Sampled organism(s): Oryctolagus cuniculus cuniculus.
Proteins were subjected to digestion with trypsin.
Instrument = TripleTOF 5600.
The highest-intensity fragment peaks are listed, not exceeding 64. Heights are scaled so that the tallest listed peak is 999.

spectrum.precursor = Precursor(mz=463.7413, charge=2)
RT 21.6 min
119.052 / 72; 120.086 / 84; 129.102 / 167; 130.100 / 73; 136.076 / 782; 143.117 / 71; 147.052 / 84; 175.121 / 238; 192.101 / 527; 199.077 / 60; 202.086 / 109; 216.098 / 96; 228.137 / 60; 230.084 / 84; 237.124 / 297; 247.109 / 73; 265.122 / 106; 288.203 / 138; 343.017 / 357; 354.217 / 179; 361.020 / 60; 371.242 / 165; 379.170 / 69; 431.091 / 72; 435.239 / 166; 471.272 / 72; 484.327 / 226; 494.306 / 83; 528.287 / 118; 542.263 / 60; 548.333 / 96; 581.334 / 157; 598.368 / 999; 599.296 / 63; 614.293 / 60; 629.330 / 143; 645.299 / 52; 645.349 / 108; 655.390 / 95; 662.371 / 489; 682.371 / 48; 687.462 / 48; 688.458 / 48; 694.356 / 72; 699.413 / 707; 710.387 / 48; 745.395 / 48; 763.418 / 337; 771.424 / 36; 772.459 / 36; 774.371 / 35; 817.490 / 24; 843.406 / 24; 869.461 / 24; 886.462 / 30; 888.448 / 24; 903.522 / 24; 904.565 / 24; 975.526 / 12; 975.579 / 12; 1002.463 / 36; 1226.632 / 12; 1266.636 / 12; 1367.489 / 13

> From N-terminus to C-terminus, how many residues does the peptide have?
7 residues in total.

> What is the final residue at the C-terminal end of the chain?
R, arginine.

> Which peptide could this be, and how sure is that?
{"YTNLM(ox)LR": 0.99}

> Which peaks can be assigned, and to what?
{"136.076": "imm(Y)", "175.121": "y1", "237.124": "a2", "247.109": "b2-H2O", "265.122": "b2", "288.203": "y2", "371.242": "y3-CH4SO", "379.170": "b3", "435.239": "y3", "484.327": "y4-CH4SO", "548.333": "y4", "598.368": "y5-CH4SO", "645.349": "y5-NH3", "662.371": "y5", "745.395": "y6-H2O", "763.418": "y6"}

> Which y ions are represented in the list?
y1, y2, y3, y4, y5 and y6.

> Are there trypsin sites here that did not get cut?
There are none.